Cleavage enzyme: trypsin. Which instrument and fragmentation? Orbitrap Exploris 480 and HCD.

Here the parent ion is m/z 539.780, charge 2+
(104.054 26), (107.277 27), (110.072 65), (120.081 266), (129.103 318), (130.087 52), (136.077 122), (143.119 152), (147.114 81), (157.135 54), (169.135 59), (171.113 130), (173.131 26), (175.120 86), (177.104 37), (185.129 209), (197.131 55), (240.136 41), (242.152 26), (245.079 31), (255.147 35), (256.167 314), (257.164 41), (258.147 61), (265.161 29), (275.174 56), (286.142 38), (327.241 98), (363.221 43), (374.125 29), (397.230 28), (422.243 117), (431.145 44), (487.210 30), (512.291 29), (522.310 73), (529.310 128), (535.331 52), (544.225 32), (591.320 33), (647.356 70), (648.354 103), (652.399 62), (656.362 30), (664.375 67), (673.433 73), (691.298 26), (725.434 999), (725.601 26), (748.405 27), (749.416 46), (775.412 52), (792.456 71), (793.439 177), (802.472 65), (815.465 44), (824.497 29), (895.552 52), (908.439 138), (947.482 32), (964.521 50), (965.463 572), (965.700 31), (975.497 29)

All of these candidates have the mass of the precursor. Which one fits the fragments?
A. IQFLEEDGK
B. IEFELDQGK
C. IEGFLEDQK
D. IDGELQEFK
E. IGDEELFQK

Candidate E.

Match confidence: almost certain
Marked peaks: 120.081 imm(F) | 129.103 y1-H2O | 130.087 y1-NH3 | 143.119 a2 | 147.114 y1 | 171.113 b2 | 257.164 y2-H2O | 258.147 a3 | 275.174 y2 | 286.142 b3 | 374.125 int DEE | 422.243 y3 | 431.145 int GDEE | 487.210 int DEEL | 535.331 y4 | 544.225 b5 | 647.356 y5-NH3 | 664.375 y5 | 775.412 y6-H2O | 908.439 y7 | 965.463 y8